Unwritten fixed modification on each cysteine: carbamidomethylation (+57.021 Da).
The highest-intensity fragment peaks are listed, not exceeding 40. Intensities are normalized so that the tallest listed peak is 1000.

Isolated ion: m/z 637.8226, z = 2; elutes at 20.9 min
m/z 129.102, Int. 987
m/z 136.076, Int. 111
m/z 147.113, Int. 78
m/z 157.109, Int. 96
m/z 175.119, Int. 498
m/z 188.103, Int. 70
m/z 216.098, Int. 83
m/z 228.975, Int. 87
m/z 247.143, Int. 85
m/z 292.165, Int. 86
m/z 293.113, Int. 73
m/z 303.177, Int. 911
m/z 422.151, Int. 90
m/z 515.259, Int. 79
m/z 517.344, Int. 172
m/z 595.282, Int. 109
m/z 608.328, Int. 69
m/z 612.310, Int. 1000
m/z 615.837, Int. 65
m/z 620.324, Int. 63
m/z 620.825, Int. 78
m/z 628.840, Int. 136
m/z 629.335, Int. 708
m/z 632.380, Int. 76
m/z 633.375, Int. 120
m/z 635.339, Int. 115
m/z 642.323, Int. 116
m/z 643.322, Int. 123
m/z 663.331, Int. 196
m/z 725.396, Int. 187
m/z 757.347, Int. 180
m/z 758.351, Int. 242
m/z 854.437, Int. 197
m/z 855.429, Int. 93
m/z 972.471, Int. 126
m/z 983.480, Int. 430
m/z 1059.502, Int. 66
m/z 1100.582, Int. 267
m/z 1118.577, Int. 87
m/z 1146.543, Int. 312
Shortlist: none found

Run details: Sample conditions: organism: Metallosphaera javensis and Candidatus Micrarchaeota ARM-1; material: whole cells; treatment: co-culture with symbiont ARM-1. The peptides come from proteins digested with trypsin. Note that the data were acquired on Orbitrap Exploris 480 with HCD fragmentation.